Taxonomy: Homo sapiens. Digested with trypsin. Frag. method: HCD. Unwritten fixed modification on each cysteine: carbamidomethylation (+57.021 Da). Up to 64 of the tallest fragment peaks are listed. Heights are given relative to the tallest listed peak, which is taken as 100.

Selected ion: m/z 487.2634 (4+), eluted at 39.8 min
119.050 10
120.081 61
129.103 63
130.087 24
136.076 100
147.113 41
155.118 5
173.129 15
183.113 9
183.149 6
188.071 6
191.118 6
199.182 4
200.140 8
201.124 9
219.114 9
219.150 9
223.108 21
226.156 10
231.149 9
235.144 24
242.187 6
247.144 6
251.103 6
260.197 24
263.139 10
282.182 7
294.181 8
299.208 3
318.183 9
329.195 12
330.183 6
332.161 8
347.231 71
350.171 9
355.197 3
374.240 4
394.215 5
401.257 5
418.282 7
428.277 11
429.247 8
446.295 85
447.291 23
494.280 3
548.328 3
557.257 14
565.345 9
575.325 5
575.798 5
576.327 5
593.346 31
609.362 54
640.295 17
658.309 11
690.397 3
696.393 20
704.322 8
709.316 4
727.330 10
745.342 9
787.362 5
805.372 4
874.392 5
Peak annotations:
- y1, 147.11
- y2, 260.20
- y3, 347.23
- y4, 446.30
- y5, 609.36
- y6, 696.39
- b2, 200.14
- b5, 593.35
- b6, 690.40
- y1-H2O, 129.10
- y1-NH3, 130.09
- y2-H2O, 242.19
- b2-NH3, 183.11
- b3-H2O, 329.20
- b3-NH3, 330.18
- b4-NH3, 429.25
- internal-SL-CO, 173.13
- internal-AF-CO, 191.12
- internal-SL, 201.12
- internal-AF, 219.11
- internal-FV-CO, 219.15
- internal-SY-CO, 223.11
- internal-PK, 226.16
- internal-YV-CO, 235.14
- internal-FV, 247.14
- internal-SY, 251.10
- internal-YV, 263.14
- internal-AFV, 318.18
- internal-SYV-H2O, 332.16
- internal-SYV, 350.17
- internal-PKE, 355.20
- internal-FVF, 394.22
- internal-PKESD, 557.26
- internal-PKESDT, 658.31
- imm(F), 120.08
- imm(Y), 136.08
Best hit: KAFVFPKESDTSYVSLK
How sure: 99%
Also possible: -
Modified residues: none
Monoisotopic mass: 1945.0197 Da
Precursor error: +2.5 ppm
Intensity explained: 80%
Bonds covered: 9 of 16
Protein match: C-reactive protein (CRP, P02741)
Residues: 25-41
Protein's organism: Homo sapiens